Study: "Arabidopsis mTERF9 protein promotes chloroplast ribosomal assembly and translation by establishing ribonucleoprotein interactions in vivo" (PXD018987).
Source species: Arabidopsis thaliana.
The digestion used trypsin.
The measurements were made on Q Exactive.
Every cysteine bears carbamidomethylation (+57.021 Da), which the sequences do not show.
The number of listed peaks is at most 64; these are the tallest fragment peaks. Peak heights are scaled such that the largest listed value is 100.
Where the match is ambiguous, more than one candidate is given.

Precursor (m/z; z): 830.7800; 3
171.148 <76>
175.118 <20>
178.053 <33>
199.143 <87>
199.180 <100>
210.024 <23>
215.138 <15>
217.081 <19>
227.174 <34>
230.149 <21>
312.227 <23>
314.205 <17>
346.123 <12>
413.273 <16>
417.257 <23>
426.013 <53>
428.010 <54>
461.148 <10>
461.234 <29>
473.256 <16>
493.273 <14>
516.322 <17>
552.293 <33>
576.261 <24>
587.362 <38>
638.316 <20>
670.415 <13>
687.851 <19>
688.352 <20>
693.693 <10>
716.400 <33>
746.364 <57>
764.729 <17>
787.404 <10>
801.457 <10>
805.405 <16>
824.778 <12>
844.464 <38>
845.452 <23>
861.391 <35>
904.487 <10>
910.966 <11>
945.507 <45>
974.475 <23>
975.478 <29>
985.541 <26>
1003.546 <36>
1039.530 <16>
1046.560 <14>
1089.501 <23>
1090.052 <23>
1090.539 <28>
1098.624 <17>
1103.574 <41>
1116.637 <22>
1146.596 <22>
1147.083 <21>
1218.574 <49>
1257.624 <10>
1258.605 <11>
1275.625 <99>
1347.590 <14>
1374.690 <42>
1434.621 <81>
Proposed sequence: VVLTKEMTTIVGDGTTQEAVNKR (prob. 99%)
Modifications: none
Precursor mass error: +0.9 ppm
Intensity explained: 59%
Cleavages seen: 18 of 22
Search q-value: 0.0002
Observed mass: 2489.318 Da
Order not fixed by the main ion series: G12-D13, N21-K22
Peak annotations: 175.118 y1+, 417.257 y3+, 516.322 y4+, 587.362 y5+, 716.400 y6+, 844.464 y7+, 945.507 y8+, 473.256 y8++, 1046.560 y9+, 1103.574 y10+, 552.293 y10++, 1275.625 y12+, 638.316 y12++, 1374.690 y13+, 687.851 y13++, 845.452 y16++, 910.966 y17++, 975.478 y18++, 1039.530 y19++, 1090.052 y20++, 1146.596 y21++, 764.729 y21+++, 199.143 b2+, 312.227 b3+, 413.273 b4+, 670.415 b6+, 801.457 b7+, 1003.546 b9+, 1116.637 b10+, 1257.624 y12-H2O+, 1258.605 y12-NH3+, 985.541 b9-H2O+, 493.273 b9-H2O++, 1098.624 b10-H2O+, 171.148 a2+, 824.778 precursor-H2O+++, 215.138 LT internal, 230.149 TK internal, 314.205 VLT internal, 688.352 y13++ isotope